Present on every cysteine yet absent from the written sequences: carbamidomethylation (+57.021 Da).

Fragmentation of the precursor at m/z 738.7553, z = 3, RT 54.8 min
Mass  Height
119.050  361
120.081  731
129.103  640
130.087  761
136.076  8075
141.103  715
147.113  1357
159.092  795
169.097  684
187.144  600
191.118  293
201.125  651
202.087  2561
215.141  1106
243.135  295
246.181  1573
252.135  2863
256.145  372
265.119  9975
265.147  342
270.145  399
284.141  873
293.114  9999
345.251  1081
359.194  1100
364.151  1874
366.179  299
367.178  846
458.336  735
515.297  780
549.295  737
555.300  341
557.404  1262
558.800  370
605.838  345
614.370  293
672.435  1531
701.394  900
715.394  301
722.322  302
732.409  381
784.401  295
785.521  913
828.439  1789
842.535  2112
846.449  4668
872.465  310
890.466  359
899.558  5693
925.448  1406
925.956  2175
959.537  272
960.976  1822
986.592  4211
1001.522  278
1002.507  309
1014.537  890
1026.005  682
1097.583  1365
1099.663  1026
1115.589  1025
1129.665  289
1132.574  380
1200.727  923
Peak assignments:
  147.113 y1
  246.181 y2
  345.251 y3
  458.336 y4
  557.404 y5
  672.435 y6
  785.521 y7
  842.535 y8
  899.558 y9
  986.592 y10
  1200.727 y12
  243.135 b2
  732.409 b6
  846.449 b7
  1014.537 b9
  1115.589 b10
  129.103 y1-H2O
  130.087 y1-NH3
  828.439 b7-H2O
  1097.583 b10-H2O
  549.295 b10-H2O++
  605.838 b11-H2O++
  215.141 a2
  141.103 PA-CO internal
  169.097 PA internal
  201.125 LS internal
  252.135 PAT-H2O internal
  270.145 PAT internal
  359.194 TLSG internal
  136.076 imm. Y
First choice: ELYRGLNPATLSGGIDVLVVK (confidence 99%)
Mods: none; Calculated monoisotopic mass: 2213.2420 Da; Bond coverage: 15 of 20; Protein match: Phosphatidate phosphatase LPIN3 (LPIN3, Q9BQK8); Position in protein: 17-37; Protein's organism: Homo sapiens; Neutral mass: 2213.244 Da; Order not fixed by the main ion series: E1-L2, Y3-L6, P8-A9

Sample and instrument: Sample origin: Homo sapiens. Digest: trypsin. The technique used to fragment the peptides was HCD.